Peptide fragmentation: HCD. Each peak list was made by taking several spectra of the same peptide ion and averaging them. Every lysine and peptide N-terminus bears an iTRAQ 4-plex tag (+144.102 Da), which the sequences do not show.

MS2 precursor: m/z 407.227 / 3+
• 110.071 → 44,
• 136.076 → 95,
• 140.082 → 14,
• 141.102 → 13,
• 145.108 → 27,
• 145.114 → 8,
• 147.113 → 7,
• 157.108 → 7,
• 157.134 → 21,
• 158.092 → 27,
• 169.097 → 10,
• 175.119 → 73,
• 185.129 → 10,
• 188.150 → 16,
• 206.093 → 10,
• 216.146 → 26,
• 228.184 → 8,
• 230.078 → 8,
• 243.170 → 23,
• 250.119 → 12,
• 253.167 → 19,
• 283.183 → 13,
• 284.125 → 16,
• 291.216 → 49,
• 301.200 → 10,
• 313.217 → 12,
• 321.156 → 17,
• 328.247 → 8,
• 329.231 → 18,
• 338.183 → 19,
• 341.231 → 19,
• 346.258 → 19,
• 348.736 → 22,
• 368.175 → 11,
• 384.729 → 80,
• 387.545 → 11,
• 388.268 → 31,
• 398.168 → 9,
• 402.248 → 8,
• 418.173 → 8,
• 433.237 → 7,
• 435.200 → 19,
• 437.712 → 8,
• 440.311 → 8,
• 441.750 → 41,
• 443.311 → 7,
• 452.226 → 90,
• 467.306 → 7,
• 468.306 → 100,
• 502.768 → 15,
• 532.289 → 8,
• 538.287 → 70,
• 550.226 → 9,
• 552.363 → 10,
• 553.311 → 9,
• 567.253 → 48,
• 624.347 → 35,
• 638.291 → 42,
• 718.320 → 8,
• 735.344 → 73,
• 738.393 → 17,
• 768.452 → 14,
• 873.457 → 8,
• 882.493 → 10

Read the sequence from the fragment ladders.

Converting the precursor at m/z 407.227 (3+) to neutral mass gives 1218.659 Da.

Stepping through the y ions from the C-terminus, beginning from water plus a proton (19.018):
y1 175.119: +156.101 = R
y2 338.183: +163.064 = Y
y3 452.226: +114.043 = N
y4 567.253: +115.027 = D
y5 638.291: +71.038 = A
y6 735.344: +97.053 = P
Taking the last y ion from MH+ leaves 484.32 = a gap (residues unknown)

The b ladder begins at 1.007 (a proton) and is read from the N-terminus:
b1 216.146: +215.139 = A with the terminal +144.10
b2 329.231: +113.085 = L/I
b? 768.452: +439.221 = a gap (residues unknown)
b? 882.493: +114.041 = N
The last b ion falls 319.16 short of MH+ minus water, which corresponds to maybe R + Y; order not shown

Joining the ladders at b 329.231 and y 735.344: 156.10 = R

Matched peptide: ALRPADNYR. Calculated mass: 1218.659 Da. These steps cannot tell L from I.

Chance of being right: 99%
Peak labels:
468.31	b(3)-NH3
136.08	immonium Y
452.23	y(3)
384.73	b(6)++
175.12	y(1)
735.34	y(6)
567.25	y(4)
638.29	y(5)
441.75	b(7)++
158.09	y(1)-NH3
145.11	cleaved tag
216.15	b(1)
243.17	b(3)++
338.18	y(2)
435.20	y(3)-NH3
329.23	b(2)
321.16	y(2)-NH3
284.13	PAD internal
188.15	a(1)
502.77	y(8)++
768.45	b(6)
283.18	b(4)-NH3++
141.10	PA-CO internal
368.18	y(6)++
169.10	PA internal
882.49	b(7)
550.23	y(4)-NH3
398.17	PADN internal
230.08	DN internal
437.71	y(7)-NH3++
718.32	y(6)-NH3
157.11	y(1)-H2O
433.24	b(7)-NH3++